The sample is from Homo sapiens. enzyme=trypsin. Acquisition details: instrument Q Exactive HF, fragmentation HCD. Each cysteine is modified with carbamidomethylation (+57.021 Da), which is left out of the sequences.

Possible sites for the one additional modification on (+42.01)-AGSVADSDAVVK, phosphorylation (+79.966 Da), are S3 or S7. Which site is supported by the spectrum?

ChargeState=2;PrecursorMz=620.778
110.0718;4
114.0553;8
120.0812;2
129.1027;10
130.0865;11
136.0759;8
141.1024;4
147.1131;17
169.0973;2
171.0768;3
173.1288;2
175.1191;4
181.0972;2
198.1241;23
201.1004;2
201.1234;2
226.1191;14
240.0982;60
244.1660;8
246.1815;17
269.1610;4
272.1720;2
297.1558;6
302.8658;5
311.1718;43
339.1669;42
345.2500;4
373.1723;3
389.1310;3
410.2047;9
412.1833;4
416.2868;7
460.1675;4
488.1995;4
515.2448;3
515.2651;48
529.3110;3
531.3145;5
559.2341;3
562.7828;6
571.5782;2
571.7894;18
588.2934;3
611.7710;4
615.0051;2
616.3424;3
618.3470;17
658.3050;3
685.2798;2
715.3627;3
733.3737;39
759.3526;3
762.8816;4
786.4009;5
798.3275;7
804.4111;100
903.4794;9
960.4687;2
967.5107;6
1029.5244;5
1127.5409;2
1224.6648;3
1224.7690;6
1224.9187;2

Placement on S3 fits y6 at 618.3470, y7 at 733.3737 and y8 at 804.4111; placement on S7 does not. Site = S3; peptide = (+42.01)-AGS(+79.97)VADSDAVVK.

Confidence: 99%
Assignments:
- b1, 114.0553
- y1-18, 129.1027
- y1-17, 130.0865
- y1, 147.1131
- b2, 171.0768
- b3-98, 240.0982
- y2, 246.1815
- b4-98, 339.1669
- y3, 345.2500
- internal VADS, 373.1723
- internal ADSD, 389.1310
- b5-98, 410.2047
- y4, 416.2868
- y11-98^2, 515.2651
- y5, 531.3145
- precursor-98^2, 571.7894
- precursor-18^2, 611.7710
- y6, 618.3470
- y7-18, 715.3627
- y7, 733.3737
- y8-18, 786.4009
- b9-98, 798.3275
- y8, 804.4111
- y9, 903.4794
- y11-98, 1029.5244